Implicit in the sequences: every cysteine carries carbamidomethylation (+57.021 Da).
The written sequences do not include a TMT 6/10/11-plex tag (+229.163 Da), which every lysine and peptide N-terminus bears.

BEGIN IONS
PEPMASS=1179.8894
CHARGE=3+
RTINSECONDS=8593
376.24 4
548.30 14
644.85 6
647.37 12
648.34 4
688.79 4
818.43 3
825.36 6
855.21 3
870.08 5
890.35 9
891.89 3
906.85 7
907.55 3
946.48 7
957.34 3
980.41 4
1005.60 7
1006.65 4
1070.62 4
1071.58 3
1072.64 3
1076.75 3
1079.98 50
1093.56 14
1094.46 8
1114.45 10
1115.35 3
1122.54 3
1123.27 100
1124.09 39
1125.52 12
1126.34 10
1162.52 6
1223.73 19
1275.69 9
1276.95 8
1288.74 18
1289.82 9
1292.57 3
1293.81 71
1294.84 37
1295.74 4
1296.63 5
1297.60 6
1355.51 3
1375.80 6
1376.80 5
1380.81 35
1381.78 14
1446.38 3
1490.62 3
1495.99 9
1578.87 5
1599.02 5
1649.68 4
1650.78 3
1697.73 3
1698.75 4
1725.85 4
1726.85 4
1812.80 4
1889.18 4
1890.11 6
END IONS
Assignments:
y18++ 1123.27
b10 1293.81
y17++ 1079.98
b10 13C 1294.84
b11 1380.81
y10 1288.74
y3 548.30
b11 13C 1381.78
b8 1093.56
b18++ 1125.52
y4 647.37
y18-H2O++ or y18-NH3++ 1114.45
b25++ 1495.99
y6 890.35
b10-H2O 1275.69
y10 13C 1289.82
b8 13C 1094.46
b7 946.48
y7 1005.60
y14++ 906.85
y10++ 644.85
y13++ 825.36
b9-H2O 1162.52
y11 1375.80
y21++ 1296.63
b13 1578.87
y11 13C 1376.80
y17-H2O++ 1070.62
b14 13C 1726.85
y1 376.24
y7 13C 1006.65
y4 13C 648.34
y13 1649.68
y14 1812.80
b14 1725.85
y15++ 980.41
b6 818.43
b24++ 1446.38
y13 13C 1650.78
Best hit: ISGDSEQFSISPTFYCNSPDADGWVGDK
Probability correct: 99%
Elemental formula: C150[13C]8H231N35[15N]2O53S
Error: +0.5 ppm
Intensity explained: 78%
Species: Paratrimastix pyriformis
Measured neutral mass: 3536.646 Da
Order not shown by the fragments: I1-E6, S9-I10, P12-T13, C16-N17, P19-A21, G23-W24, G26-D27

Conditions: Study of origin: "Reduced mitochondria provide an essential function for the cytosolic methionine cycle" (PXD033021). Origin (species): Paratrimastix pyriformis. Experimental condition: material: cells; tmt channels: differential centrifugation subcellular fractions (LOPIT). Proteolysis: trypsin. Spectra were acquired by CID fragmentation; the instrument was Orbitrap Fusion. Fragment m/z values are accurate only to about 0.5.